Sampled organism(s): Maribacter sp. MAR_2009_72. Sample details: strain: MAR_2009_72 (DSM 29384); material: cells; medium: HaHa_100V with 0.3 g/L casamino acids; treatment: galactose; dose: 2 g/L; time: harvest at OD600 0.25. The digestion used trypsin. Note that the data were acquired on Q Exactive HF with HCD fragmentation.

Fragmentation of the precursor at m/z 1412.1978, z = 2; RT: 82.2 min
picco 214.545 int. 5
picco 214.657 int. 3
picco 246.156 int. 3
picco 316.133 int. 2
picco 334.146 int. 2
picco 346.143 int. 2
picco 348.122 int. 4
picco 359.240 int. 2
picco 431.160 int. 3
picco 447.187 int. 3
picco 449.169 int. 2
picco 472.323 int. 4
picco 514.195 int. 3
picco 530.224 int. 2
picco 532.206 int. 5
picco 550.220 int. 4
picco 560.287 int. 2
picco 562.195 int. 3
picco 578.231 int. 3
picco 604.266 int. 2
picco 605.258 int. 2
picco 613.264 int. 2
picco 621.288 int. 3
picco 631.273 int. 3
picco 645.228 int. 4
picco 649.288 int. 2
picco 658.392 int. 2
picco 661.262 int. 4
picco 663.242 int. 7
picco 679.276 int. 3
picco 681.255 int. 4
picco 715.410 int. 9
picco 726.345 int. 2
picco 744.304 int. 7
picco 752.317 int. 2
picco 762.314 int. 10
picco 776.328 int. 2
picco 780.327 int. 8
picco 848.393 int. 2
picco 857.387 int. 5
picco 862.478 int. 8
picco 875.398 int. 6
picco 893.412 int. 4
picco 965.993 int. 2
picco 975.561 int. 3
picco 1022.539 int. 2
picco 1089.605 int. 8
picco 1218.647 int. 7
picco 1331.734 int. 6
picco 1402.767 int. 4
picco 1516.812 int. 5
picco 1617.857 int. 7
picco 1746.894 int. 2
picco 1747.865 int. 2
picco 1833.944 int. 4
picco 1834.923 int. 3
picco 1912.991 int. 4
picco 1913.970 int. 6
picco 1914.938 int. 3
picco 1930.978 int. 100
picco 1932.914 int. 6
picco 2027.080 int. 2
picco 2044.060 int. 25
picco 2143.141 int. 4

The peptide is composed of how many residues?
Peptide length = 26 residues.

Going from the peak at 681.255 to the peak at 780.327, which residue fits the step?
The gap comes to 99.072. The residue that fits is valine (V), residue mass 99.068.

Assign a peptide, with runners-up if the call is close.
TTMTDMVLPSETNALQ(+0.98)NLFGGELLAR
Chance of being right: 0.90
Close rivals: TTMDTMVLPSETNALQ(+0.98)NLFGGELLAR 0.05
The order of two neighbouring residues is in doubt.

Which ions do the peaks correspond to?
246.156 → y2
359.240 → y3
472.323 → y4
658.392 → y6
715.410 → y7
862.478 → y8
975.561 → y9
1089.605 → y10
1218.647 → y11
1331.734 → y12
1402.767 → y13
1516.812 → y14
1617.857 → y15
1746.894 → y16
1833.944 → y17
1930.978 → y18
965.993 → y18++
2044.060 → y19
1022.539 → y19++
2143.141 → y20
334.146 → b3
550.220 → b5
681.255 → b6
780.327 → b7
893.412 → b8
1912.991 → y18-H2O
1913.970 → y18-NH3
316.133 → b3-H2O
532.206 → b5-H2O
663.242 → b6-H2O
762.314 → b7-H2O
875.398 → b8-H2O
346.143 → int DMV
348.122 → int MTD
447.187 → int TDMV
449.169 → int TMTD

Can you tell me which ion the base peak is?
m/z 1930.978 is y18: the last 18 residues (PSETNALQNLFGGELLAR), charge 1+.

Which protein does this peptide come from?
Acyl-CoA hydrolase (SAMN05192540_1230, A0A1H4L924, Maribacter dokdonensis), residues 11 to 36; number of other genes with the same peptide: 2.

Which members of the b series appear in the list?
b3, b5, b6, b7 and b8.